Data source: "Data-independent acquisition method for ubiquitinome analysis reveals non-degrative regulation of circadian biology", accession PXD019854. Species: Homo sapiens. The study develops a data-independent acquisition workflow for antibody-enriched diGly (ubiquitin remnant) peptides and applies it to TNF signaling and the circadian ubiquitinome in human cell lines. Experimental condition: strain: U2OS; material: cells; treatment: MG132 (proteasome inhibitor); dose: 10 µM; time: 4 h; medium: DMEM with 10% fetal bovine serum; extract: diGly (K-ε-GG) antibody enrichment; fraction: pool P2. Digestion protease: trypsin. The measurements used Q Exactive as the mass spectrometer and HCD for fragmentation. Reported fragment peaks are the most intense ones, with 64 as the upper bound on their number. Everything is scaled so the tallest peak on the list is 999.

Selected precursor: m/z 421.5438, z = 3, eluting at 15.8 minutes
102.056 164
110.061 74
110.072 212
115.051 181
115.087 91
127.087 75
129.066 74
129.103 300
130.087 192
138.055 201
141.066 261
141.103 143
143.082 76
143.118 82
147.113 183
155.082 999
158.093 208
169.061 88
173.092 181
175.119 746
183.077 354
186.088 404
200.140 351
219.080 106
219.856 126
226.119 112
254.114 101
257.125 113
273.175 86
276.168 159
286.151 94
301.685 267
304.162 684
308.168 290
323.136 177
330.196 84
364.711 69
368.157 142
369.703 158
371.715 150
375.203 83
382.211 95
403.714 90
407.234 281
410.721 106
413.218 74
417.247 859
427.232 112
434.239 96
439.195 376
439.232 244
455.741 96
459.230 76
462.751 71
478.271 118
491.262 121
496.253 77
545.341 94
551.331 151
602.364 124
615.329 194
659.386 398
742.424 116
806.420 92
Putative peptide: EAANAM[+15.9949]K[+114.0429]LER
ID confidence: 99%
Chemical formula: C50H87N17O19S
Calculated monoisotopic mass: 1261.6085 Da
Mass error: +0.9 ppm
Intensity explained: 44%
Bond coverage: 7 of 9
Taxon: Homo sapiens
Precursor neutral mass: 1261.610 Da
Stretches of unproven order: E1-A3
Marked peaks: 102.056 a1, 158.093 y1-NH3, 173.092 a2, 175.119 y1, 183.077 b2-H2O, 254.114 b3-H2O, 257.125 AAN internal, 286.151 y2-H2O, 304.162 y2, 330.196 y4++, 368.157 b4-H2O, 371.715 y5-CH4SO++, 403.714 y5++, 407.234 y6-CH4SO++, 417.247 y3, 439.195 b5-H2O, 439.232 y6++, 496.253 y7++, 659.386 y4, 742.424 y5-CH4SO, 806.420 y5